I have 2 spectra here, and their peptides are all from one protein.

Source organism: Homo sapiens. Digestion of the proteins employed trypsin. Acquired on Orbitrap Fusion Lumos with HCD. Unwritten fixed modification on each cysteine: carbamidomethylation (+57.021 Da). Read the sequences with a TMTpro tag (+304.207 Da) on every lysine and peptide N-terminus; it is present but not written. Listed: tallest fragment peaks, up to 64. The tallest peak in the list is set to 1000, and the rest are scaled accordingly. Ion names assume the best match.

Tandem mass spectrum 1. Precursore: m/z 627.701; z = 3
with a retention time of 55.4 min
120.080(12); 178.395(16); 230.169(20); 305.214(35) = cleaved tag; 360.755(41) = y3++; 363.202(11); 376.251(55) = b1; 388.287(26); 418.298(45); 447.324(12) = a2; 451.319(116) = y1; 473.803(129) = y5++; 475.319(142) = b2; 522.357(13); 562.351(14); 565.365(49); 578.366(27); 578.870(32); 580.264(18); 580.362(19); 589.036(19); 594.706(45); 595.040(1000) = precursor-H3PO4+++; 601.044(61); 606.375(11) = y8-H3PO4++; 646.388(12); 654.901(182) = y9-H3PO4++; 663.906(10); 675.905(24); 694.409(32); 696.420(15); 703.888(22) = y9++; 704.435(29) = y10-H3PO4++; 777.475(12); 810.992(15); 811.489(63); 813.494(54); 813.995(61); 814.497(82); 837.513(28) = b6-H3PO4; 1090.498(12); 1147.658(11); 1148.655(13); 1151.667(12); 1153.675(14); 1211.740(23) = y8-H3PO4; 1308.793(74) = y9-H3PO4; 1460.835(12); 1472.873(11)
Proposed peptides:
#1 AVPPVS(ph)PELRK (prob. 99%)

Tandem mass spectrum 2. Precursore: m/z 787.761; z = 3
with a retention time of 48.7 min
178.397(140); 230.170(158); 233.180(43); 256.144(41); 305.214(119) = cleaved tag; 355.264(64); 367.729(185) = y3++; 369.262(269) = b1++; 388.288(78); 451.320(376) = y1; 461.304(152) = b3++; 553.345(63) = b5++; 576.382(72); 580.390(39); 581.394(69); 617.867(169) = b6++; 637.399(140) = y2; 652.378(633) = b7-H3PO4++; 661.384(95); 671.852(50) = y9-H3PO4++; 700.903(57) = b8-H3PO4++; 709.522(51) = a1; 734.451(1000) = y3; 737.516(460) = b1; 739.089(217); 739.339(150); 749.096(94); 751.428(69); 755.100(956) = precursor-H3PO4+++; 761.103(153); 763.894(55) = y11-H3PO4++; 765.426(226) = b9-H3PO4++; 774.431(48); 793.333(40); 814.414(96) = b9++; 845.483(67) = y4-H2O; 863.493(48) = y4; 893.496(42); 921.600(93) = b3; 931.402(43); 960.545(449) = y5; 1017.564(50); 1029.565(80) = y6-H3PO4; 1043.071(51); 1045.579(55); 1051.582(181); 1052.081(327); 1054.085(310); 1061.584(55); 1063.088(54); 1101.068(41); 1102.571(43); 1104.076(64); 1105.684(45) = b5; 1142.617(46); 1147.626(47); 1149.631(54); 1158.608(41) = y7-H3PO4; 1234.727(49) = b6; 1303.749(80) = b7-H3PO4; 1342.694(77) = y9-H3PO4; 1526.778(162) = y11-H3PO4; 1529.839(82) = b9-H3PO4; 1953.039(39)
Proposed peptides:
#1 KPSPSES(ph)PEPWK (prob. 99%)

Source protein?
Chromosome alignment-maintaining phosphoprotein 1 (CHAMP1, Q96JM3).

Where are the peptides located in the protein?
KPSPSESPEPWK (280-291), AVPPVSPELRK (411-421).

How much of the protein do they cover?
3% coverage, from 23 of 812 residues.